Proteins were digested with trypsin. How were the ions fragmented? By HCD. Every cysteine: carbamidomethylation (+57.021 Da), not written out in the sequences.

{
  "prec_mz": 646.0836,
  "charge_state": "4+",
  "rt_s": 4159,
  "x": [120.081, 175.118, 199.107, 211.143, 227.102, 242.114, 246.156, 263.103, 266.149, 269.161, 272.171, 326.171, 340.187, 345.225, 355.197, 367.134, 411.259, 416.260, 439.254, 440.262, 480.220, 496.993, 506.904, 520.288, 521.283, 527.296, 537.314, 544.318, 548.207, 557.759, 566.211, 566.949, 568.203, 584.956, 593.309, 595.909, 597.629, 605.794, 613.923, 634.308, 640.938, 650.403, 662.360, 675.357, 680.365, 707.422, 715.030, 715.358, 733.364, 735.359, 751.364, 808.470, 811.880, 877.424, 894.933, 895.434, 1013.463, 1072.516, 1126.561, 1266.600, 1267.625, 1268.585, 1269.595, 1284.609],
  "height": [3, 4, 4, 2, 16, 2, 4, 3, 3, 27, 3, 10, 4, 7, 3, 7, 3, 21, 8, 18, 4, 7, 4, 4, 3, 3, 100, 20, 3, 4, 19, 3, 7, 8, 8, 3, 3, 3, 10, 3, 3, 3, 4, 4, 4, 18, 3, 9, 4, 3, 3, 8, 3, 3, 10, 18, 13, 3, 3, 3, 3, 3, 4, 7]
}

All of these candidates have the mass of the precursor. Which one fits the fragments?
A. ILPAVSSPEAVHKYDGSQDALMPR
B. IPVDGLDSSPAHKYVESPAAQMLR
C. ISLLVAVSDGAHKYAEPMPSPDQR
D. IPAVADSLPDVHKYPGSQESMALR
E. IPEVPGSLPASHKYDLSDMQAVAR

Candidate E: IPEVPGSLPASHKYDLSDMQAVAR.

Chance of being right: 99%
Marked peaks: 175.118 y1+, 246.156 y2+, 345.225 y3+, 416.260 y4+, 544.318 y5+, 675.357 y6+, 877.424 y8+, 1268.585 y11+, 894.933 y16++, 715.030 y20+++, 211.143 b2+, 340.187 b3+, 439.254 b4+, 680.365 b7+, 593.309 b12++, 527.296 y5-NH3+, 662.360 b7-H2O+, 411.259 a4+, 242.114 int. PGS, 326.171 int. PEV, 355.197 int. PGSL, 521.283 int. PASHK, 895.434 y16++ isotope, 1269.595 y11+ isotope